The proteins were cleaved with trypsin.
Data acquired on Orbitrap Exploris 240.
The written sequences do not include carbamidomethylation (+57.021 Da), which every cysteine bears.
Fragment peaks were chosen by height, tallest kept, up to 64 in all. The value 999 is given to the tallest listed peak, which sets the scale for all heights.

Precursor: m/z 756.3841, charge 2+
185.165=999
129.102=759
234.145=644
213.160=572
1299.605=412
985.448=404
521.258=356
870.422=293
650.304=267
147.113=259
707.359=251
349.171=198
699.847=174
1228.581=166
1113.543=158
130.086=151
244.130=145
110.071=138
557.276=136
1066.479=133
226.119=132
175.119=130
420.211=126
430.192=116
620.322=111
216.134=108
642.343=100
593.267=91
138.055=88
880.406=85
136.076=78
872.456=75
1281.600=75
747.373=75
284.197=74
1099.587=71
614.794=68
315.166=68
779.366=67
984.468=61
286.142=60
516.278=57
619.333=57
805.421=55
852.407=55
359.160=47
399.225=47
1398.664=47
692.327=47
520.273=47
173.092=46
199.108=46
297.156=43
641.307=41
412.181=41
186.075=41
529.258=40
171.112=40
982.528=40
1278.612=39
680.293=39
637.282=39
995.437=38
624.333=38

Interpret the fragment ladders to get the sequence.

Precursor (2+) at m/z 756.3841: neutral mass 1510.754 Da.

y ions read from the C-terminal end; the starting point is water plus a proton (19.018):
y1 147.113: +128.095 = K
y2 234.145: +87.032 = S
y3 349.171: +115.026 = a mass that would fit D
y4 420.211: +71.040 = A
y5 521.258: +101.047 = T
y6 620.322: +99.064 = V
y7 707.359: +87.037 = S
y8 870.422: +163.063 = Y
y9 985.448: +115.026 = D
y10 1113.543: +128.095 = K
y11 1228.581: +115.038 = D
y12 1299.605: +71.024 = A
y13 1398.664: +99.059 = V
From the end of the y ladder to the whole peptide (MH+): 113.10 = L/I

b ladder (N-terminus first), start = proton (1.007):
b2 213.160: +212.153 = perhaps L/I + V (order unknown)
b3 284.197: +71.037 = A
b4 399.225: +115.028 = D
b6 642.343: +243.118 = perhaps D + K, or G + W, or R + S (order unknown)
b7 805.421: +163.078 = Y

So far the sequence reads LVADKDYSVTA<115.026>SK, with masses in place of the unread parts. Any L could be I.

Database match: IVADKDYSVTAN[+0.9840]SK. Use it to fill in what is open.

N[+0.9840] accounts for the 115.026 gap (calc. 115.027).
The whole peptide comes to 1510.752 Da, against 1510.754 measured.

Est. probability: 0.99
Peaks accounted for:
129.102 y1-H2O
130.086 y1-NH3
136.076 Imm-Y
147.113 y1
171.112 internal VA
173.092 internal TA
185.165 a2
213.160 b2
216.134 y2-H2O
234.145 y2
244.130 internal DK
284.197 b3
286.142 internal VAD
315.166 internal ADK
349.171 y3
359.160 internal DKD
399.225 b4
420.211 y4
430.192 internal ADKD
521.258 y5
557.276 y10++
614.794 y11++
620.322 y6
624.333 b6-H2O
641.307 y12-H2O++
642.343 b6
650.304 y12++
699.847 y13++
707.359 y7
747.373 precursor-H2O++
805.421 b7
852.407 y8-H2O
870.422 y8
985.448 y9
1113.543 y10
1228.581 y11
1278.612 b12
1281.600 y12-H2O
1299.605 y12
1398.664 y13